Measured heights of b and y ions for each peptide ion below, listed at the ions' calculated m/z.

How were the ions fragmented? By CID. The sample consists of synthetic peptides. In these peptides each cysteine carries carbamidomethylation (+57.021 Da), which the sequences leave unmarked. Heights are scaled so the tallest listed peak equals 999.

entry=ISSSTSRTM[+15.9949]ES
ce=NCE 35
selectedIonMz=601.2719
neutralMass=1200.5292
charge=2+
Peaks
201.123 [100] [b2] 235.092 [50] [y2] 288.155 [20] [b3] 375.187 [20] [b4] 382.128 [60] [y3] 414.182 [30] [y7++]
457.698 [30] [y8++] 476.235 [30] [b5] 483.176 [839] [y4] 484.229 [110] [b9++] 501.214 [420] [y9++] 544.730 [180] [y10++]
548.751 [999] [b10++] 563.267 [10] [b6] 639.277 [130] [y5] 719.368 [260] [b7] 726.309 [380] [y6] 820.416 [150] [b8]
827.356 [240] [y7] 914.388 [200] [y8] 967.451 [340] [b9] 1001.420 [509] [y9] 1088.452 [160] [y10]

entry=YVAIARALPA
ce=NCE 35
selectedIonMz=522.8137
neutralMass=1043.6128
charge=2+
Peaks
187.108 [330] [y2] 263.139 [80] [b2] 300.192 [290] [y3] 334.176 [70] [b3] 373.221 [20] [b7++] 391.748 [20] [y8++]
429.763 [599] [b8++] 447.260 [330] [b4] 478.290 [70] [b9++] 598.367 [80] [y6] 674.398 [20] [b6] 711.451 [40] [y7]
745.436 [50] [b7] 782.488 [230] [y8] 858.520 [999] [b8]

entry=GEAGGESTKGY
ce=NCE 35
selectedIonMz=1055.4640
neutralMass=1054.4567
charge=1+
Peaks
315.130 [50] [b4] 367.198 [250] [y3] 372.151 [10] [b5] 468.245 [250] [y4] 501.194 [120] [b6] 555.277 [320] [y5]
588.226 [130] [b7] 684.320 [50] [y6] 689.274 [310] [b8] 741.341 [100] [y7] 798.363 [280] [y8] 817.369 [500] [b9]
869.400 [999] [y9] 874.390 [929] [b10] 998.443 [20] [y10]